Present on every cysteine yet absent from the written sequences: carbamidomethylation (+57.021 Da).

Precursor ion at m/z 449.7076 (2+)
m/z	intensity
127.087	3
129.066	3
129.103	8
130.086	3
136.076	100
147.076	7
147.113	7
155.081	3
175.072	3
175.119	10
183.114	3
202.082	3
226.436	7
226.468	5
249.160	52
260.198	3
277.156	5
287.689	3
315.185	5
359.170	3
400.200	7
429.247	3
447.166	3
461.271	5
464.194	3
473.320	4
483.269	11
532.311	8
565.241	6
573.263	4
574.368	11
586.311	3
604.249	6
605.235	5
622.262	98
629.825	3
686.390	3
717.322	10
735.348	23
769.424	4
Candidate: YLGTCER
Match confidence: confident
Calculated monoisotopic mass: 897.4015 Da
Precursor mass error: -0.9 ppm
Bonds covered: 5 of 6
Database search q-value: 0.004
Source protein: Basement membrane-specific heparan sulfate proteoglycan core protein (HSPG2, P98160)
Protein positions: 1152-1158
Organism: Homo sapiens
Observed mass: 897.401 Da
Cleavage: one end was not made by the enzyme
Order not fixed by the main ion series: C5-E6
Peak labels:
136.076	imm(Y)
622.262	y5
249.160	a2
735.348	y6
175.119	y1
604.249	y5-H2O
565.241	y4
605.235	y5-NH3
277.156	b2
464.194	y3
447.166	y3-NH3
359.170	y6-H2O++

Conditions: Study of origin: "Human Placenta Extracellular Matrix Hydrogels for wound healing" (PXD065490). The sample material stems from Homo sapiens. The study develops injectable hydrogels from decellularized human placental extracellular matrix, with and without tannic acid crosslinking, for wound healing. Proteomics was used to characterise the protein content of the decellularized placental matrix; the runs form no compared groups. Recorded for this sample: material: decellularized placental extracellular matrix. The protease used was trypsin. Run on Orbitrap Exploris 480.